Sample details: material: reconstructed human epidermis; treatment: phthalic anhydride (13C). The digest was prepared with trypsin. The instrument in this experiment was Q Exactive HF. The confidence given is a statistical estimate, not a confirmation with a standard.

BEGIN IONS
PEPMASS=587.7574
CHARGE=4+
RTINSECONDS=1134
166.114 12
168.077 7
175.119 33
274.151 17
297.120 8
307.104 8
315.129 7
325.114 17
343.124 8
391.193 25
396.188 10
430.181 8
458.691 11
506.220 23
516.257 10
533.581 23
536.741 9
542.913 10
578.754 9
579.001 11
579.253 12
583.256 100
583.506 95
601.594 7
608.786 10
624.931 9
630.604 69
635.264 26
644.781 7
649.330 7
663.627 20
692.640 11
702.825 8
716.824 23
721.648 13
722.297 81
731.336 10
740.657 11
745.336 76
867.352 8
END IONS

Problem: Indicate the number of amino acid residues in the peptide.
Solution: Peptide length = 21 residues.

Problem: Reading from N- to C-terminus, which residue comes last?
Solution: Residue: arginine (R).

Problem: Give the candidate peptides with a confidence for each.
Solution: RQGSSVSQDRDSEGHSEDSER
Match confidence: high

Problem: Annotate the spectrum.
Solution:
precursor-H2O^4 583.256
precursor-NH3^4 583.506
y6 722.297
b14^2 745.336
y1 175.119
y5 635.264
y3 391.193
y4 506.220
b13^2 716.824
y8^2 458.691
b5 516.257
b15^3 542.913
b11^2 608.786
y15^2 867.352
y7^2 430.181

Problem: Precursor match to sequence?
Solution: -0.7 ppm, based on a calculated m/z of 587.7578.